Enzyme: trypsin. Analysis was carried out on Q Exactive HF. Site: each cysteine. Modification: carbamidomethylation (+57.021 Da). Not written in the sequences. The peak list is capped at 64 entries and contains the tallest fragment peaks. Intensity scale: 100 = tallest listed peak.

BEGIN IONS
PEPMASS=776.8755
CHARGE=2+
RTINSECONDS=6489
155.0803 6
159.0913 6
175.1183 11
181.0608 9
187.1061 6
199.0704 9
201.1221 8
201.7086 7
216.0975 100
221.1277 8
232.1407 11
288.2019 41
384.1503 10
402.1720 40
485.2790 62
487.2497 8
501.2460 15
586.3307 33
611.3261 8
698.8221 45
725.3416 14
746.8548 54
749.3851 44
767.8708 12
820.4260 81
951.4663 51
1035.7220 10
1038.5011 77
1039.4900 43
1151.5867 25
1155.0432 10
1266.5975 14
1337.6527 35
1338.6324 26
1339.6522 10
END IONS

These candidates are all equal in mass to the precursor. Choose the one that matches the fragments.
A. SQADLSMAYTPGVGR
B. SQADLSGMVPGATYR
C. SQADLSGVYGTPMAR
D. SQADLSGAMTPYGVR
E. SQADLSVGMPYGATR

Option: A; peptide: SQADLSMAYTPGVGR. b and y ion matches: 12 for A, 7 for B, 7 for C, 7 for D and 7 for E.

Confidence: confident
Annotated peaks:
* 155.0803 = internal PG
* 175.1183 = y1+
* 199.0704 = b2-NH3+
* 201.1221 = internal LS
* 216.0975 = b2+
* 232.1407 = y2+
* 384.1503 = b4-H2O+
* 485.2790 = y5+
* 586.3307 = y6+
* 749.3851 = y7+
* 767.8708 = p-H2O++
* 820.4260 = y8+
* 951.4663 = y9+
* 1038.5011 = y10+
* 1151.5867 = y11+
* 1266.5975 = y12+
* 1337.6527 = y13+